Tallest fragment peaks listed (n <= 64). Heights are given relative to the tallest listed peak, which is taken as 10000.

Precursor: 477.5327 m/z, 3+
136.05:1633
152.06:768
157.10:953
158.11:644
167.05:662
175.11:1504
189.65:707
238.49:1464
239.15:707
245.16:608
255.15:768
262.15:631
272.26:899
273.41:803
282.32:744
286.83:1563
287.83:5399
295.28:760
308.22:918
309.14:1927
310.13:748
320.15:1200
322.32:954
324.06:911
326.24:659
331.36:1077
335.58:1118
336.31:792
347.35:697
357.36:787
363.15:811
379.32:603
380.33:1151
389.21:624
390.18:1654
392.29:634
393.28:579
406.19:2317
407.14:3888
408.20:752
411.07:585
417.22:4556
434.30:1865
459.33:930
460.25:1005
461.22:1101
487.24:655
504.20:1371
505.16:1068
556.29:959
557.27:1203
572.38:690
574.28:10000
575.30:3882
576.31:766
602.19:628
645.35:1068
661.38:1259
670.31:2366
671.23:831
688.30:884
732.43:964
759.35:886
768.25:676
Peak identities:
157.10  y_1-H2O
175.11  y_1
239.15  y_4^2
245.16  y_2-NH3
262.15  y_2
287.83  y_5^2
324.06  b_2
380.33  b_7-H3PO4^2
390.18  y_3
407.14  b_3-H3PO4
408.20  b_3-H3PO4 M+1
460.25  y_4-NH3
504.20  b_4-H3PO4
556.29  y_5-H2O
557.27  y_5-NH3
574.28  y_5
575.30  y_5 M+1
602.19  b_4
645.35  y_6
688.30  b_6-H3PO4
732.43  y_7
759.35  b_7-H3PO4
768.25  b_6-H2O
Likeliest peptide: S[Phospho]RT[Phospho]PPSAPSQSR (highly likely)
Modified residues: phosphorylation on S1 and phosphorylation on T3 | Formula: C51H89N19O25P2 | Calculated mass: 1429.5752 Da | Precursor mass error: +0.7 ppm | Cleavages seen: 9 of 11 | From protein: Serine/arginine repetitive matrix protein 2 (Srrm2, Q8BTI8) | Position in protein: 2360-2371 | Precursor neutral mass: 1429.576 Da | Order not fixed by the main ion series: S1-R2, T3-P4

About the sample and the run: The sample originates from Mus musculus. Instrument used: Orbitrap Fusion Lumos. The fragment scans are low resolution (about ±0.5 m/z).